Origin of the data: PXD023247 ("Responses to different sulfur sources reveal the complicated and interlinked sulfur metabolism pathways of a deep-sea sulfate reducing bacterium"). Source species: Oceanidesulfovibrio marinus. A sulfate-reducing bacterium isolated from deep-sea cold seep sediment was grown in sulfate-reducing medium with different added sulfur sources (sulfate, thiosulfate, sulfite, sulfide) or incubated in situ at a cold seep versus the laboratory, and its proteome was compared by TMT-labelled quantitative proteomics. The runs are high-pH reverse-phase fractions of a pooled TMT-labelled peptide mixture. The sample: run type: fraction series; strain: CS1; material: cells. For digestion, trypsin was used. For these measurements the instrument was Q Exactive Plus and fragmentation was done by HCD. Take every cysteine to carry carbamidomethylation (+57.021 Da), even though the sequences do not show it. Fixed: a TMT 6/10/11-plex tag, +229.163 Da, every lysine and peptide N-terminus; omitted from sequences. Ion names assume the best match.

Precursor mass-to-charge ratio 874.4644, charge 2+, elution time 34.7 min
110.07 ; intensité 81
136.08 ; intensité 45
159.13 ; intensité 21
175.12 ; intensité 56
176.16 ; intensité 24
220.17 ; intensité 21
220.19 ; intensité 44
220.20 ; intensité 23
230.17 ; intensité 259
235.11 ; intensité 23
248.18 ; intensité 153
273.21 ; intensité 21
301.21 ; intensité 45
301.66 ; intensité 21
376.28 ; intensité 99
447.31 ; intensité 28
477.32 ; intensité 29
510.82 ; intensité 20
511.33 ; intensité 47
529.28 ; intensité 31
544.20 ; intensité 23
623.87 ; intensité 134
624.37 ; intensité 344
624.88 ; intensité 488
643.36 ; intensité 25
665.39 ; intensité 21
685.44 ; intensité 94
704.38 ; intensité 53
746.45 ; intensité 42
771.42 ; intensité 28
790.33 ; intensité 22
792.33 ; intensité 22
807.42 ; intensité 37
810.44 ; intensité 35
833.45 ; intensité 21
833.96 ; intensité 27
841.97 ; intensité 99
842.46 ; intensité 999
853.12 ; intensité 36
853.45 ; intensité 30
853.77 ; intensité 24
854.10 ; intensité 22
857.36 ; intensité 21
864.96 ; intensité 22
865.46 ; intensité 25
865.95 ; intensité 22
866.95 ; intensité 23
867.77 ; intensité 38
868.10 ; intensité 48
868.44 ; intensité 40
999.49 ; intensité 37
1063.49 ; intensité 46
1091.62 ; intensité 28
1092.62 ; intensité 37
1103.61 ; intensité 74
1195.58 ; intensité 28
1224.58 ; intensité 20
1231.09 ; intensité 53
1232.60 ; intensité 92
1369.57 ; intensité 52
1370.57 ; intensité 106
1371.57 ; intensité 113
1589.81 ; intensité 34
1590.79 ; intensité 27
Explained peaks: y1 175.12 | cleaved tag 230.17 | a1 273.21 | b1 301.21 | y7 685.44 | prec-CH4SO^2+ 842.46 | prec-H2O^2+ 865.46 | prec-NH3^2+ 865.95 | b8-CH4SO 999.49 | b8 1063.49
Plausible peptides:
1. AM[Oxidation]LESNGDIAAVVGR [0.60]
Measured neutral mass: 1746.914 Da